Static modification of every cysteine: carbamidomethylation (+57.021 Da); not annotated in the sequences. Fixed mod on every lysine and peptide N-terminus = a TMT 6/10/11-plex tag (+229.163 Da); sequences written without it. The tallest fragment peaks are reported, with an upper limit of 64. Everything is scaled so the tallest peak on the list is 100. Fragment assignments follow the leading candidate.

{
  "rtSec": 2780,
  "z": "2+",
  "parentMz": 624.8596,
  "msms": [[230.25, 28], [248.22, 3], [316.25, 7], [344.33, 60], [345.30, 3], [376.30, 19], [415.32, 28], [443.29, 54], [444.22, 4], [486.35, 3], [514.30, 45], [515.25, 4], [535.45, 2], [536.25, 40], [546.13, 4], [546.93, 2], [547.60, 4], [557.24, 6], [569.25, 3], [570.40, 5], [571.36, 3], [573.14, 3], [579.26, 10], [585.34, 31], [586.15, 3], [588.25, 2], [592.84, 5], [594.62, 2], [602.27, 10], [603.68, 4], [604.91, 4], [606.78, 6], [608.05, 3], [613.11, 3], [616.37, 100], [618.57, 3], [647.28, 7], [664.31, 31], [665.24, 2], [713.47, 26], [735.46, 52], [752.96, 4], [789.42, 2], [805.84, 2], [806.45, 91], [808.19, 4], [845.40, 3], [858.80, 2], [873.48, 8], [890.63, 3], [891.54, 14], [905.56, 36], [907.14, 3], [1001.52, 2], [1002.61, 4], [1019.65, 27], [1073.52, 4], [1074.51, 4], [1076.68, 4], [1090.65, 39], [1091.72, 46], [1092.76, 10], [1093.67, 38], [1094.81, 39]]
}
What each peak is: 376.30 y1 +K, 536.25 y2 +C, 664.31 y3 +Q, 735.46 y4 +A, 806.45 y5 +A, 905.56 y6 +V, 344.33 b1 +N, 443.29 b2 +V, 514.30 b3 +A, 585.34 b4 +A, 713.47 b5 +Q, 873.48 b6 +C, 647.28 y3-NH3, 789.42 y5-NH3, 316.25 a1, 415.32 a2, 486.35 a3, 444.22 b2 iso1, 515.25 b3 iso1, 586.15 b4 iso1, 665.24 y3 iso1
Top hit: NVAAQCK (confident)
Molecular formula: C47[13C]8H95N13[15N]2O15S
Calculated mass: 1247.7062 Da
Precursor mass error: -1.2 ppm
Intensity explained: 54%
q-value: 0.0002
Protein match: WSKP1 protein (PAPYR_6007, A0ABQ8UGE2)
Protein positions: 34-40
Observed mass: 1247.705 Da

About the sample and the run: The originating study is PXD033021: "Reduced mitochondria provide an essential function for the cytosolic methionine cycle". The sample comes from Paratrimastix pyriformis. Sample conditions: material: cells; tmt channels: differential centrifugation subcellular fractions (LOPIT). The proteins were cleaved with trypsin. Measured on Orbitrap Fusion (CID). Fragments were measured at unit resolution, so match them within 0.5 m/z.